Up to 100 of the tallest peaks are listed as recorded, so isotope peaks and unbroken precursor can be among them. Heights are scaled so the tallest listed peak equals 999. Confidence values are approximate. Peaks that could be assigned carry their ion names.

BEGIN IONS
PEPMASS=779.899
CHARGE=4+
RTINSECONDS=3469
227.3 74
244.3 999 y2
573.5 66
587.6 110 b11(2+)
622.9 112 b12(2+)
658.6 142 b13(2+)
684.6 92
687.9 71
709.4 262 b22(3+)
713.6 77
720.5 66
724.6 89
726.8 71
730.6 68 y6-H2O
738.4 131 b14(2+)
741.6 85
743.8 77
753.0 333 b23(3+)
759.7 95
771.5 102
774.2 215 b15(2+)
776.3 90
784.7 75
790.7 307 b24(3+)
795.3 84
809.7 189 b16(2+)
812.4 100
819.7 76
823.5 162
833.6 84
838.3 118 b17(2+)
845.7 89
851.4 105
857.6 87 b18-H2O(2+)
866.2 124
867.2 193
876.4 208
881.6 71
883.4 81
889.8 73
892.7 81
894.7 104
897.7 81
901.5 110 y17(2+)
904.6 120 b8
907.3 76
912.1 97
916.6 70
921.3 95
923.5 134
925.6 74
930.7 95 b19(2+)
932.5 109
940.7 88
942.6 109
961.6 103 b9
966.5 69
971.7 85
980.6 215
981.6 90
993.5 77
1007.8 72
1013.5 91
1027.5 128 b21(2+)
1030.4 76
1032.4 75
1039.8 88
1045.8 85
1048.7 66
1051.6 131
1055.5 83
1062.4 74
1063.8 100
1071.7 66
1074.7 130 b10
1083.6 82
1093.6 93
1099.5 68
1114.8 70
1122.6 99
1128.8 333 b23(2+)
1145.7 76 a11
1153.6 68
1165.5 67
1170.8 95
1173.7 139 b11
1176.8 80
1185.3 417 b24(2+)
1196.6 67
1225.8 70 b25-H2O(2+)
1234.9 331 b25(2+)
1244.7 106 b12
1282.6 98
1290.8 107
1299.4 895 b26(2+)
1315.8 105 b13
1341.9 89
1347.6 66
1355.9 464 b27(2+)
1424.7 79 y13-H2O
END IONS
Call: LKKEGGQYGLVAAC[Carbamidomethyl]AAGGQGHAMLVELYPQ
Confidence: 99%
Modified residues: carbamidomethylation on C14
Molecular formula: C137H218N38O41S2
Theoretical neutral mass: 3115.5583 Da
Explained intensity: 51%
Cleavages seen: 19 of 29
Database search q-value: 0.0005
Protein match: Trifunctional enzyme subunit beta, mitochondrial (HADHB, A0A6J0VAH9)
Position in protein: 445-474
Neutral mass: 3115.567 Da
Residues whose order the peaks leave open: L1-Y8, G18-Q19, G20-H21, P29-Q30

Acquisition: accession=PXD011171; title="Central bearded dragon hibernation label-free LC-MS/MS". The sample material stems from Pogona vitticeps. The digest was prepared with trypsin. Instrument: Orbitrap Fusion Lumos. Low-resolution MS/MS; allow 0.5 m/z on fragment masses.